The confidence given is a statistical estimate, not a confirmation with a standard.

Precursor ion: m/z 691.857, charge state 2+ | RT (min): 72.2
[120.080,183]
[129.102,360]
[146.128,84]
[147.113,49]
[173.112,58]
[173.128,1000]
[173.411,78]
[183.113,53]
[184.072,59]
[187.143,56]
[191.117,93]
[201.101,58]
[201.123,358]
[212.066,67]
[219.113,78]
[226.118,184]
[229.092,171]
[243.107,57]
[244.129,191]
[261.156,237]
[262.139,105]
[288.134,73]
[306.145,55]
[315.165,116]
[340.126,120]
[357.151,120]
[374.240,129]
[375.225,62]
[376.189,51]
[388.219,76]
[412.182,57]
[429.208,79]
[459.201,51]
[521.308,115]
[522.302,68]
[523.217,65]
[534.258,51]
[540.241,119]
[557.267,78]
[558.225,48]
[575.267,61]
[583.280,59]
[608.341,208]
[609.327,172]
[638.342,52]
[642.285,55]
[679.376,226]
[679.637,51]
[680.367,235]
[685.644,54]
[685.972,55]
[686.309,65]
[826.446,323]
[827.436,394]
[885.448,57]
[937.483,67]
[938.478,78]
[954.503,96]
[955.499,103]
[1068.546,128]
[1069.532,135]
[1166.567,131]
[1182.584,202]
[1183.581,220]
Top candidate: LSNNQHLSNEVK [high]
Modifications: none | Molecular formula: C57H95N19O21 | Calculated monoisotopic mass: 1381.6950 Da | Intensity explained: 45% | Cleavages seen: 6 of 11 | From protein: Centromere-associated protein E (CENPE, Q02224) | Residues: 2574-2585 | Measured neutral mass: 1381.699 Da | Peptide ends: one end was not made by the enzyme | Residues the ladder does not order: L1-S2, H6-N9, E10-V11
Fragment assignments: 173.128 -> a2+ | 129.102 -> y1-H2O+ | 201.123 -> b2+ | 826.446 -> y7+ | 1183.581 -> y10+ 13C | 1182.584 -> y10+ | 1068.546 -> y9+ | 357.151 -> NNQ internal | 540.241 -> b5-NH3+ | 315.165 -> b3+ | 955.499 -> y8+ 13C | 954.503 -> y8+ | 429.208 -> b4+ | 557.267 -> b5+ | 938.478 -> y8-NH3+ 13C | 937.483 -> y8-NH3+ | 375.225 -> y3+ | 583.280 -> y10-NH3++ | 412.182 -> b4-NH3+ | 183.113 -> b2-H2O+ | 147.113 -> y1+

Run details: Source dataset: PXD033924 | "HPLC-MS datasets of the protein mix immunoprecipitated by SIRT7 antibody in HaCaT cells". Source organism: Homo sapiens. Sample conditions: strain: HaCaT; material: keratinocyte cell lysate; medium: DMEM with 10% fetal bovine serum. Protease: trypsin. The instrument was Orbitrap Fusion, and the fragmentation method was HCD.